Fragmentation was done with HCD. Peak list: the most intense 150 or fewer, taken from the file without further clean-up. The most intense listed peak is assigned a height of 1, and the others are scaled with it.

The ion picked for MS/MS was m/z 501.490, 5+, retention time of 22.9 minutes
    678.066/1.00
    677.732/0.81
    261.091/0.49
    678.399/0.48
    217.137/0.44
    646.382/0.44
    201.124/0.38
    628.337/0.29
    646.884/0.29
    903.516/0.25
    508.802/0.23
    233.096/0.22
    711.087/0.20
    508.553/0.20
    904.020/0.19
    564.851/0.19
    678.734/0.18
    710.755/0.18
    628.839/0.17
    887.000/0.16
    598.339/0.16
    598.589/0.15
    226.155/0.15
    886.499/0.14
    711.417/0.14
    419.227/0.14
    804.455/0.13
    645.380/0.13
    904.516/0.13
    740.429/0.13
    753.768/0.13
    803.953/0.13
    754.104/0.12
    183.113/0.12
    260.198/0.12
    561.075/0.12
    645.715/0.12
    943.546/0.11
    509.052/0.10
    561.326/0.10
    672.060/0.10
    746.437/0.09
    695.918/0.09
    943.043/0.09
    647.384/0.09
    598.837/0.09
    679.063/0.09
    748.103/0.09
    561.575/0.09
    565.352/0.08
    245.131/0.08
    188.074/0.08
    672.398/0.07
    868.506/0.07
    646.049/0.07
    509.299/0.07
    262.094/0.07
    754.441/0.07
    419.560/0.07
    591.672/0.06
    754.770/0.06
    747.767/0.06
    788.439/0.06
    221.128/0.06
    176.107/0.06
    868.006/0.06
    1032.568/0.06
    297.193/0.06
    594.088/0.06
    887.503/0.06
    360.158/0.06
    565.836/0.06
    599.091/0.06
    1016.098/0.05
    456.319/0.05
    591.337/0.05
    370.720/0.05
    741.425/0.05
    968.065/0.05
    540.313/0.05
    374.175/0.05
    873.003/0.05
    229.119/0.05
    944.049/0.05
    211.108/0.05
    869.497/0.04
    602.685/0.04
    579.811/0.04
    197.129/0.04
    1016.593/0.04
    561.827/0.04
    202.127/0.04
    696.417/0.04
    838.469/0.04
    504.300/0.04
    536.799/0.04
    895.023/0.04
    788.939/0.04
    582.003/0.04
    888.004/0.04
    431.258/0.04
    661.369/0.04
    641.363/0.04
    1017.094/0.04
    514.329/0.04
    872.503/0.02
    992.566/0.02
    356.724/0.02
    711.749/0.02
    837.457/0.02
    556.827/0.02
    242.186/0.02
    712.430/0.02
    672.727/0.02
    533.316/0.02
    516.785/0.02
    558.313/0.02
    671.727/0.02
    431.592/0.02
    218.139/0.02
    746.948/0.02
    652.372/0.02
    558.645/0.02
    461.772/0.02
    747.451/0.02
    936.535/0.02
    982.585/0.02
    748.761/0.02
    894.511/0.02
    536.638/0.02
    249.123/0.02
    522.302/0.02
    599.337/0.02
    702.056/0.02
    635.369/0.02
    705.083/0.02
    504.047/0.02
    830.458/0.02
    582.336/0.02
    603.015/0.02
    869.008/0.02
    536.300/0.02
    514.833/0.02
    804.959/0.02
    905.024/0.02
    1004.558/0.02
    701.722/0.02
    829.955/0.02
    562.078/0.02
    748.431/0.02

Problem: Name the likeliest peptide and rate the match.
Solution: IMEVPKAKDTVYTKGRVMPVLK
Estimated probability: 99%
Alternative assignments: nothing close

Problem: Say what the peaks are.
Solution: [(260.20, "y2"), (456.32, "y4"), (514.33, "y9^2"), (564.85, "y10^2"), (646.38, "y11^2"), (431.26, "y11^3"), (695.92, "y12^2"), (746.44, "y13^2"), (803.95, "y14^2"), (536.30, "y14^3"), (868.01, "y15^2"), (903.52, "y16^2"), (602.69, "y16^3"), (645.38, "y17^3"), (1016.10, "y18^2"), (677.73, "y18^3"), (710.76, "y19^3"), (753.77, "y20^3"), (245.13, "b2"), (374.18, "b3"), (242.19, "y2-H2O"), (894.51, "y16-H2O^2"), (217.14, "a2"), (297.19, "internal PKA"), (360.16, "internal MEV"), (540.31, "internal PKAKD"), (641.36, "internal PKAKDT"), (218.14, "a2 13C"), (431.59, "y11^3 13C"), (514.83, "y9^2 13C"), (536.64, "y14^3 13C"), (565.35, "y10^2 13C"), (603.02, "y16^3 13C"), (645.72, "y17^3 13C"), (646.05, "y17^3 13C2"), (646.88, "y11^2 13C"), (647.38, "y11^2 13C2"), (678.07, "y18^3 13C"), (678.40, "y18^3 13C2"), (678.73, "y18^3 13C3"), (696.42, "y12^2 13C"), (711.09, "y19^3 13C"), (711.42, "y19^3 13C2"), (711.75, "y19^3 13C3"), (754.10, "y20^3 13C"), (754.44, "y20^3 13C2"), (754.77, "y20^3 13C3"), (804.46, "y14^2 13C"), (804.96, "y14^2 13C2"), (868.51, "y15^2 13C"), (869.01, "y15^2 13C2"), (904.02, "y16^2 13C"), (904.52, "y16^2 13C2"), (905.02, "y16^2 13C3"), (1016.59, "y18^2 13C"), (1017.09, "y18^2 13C2")]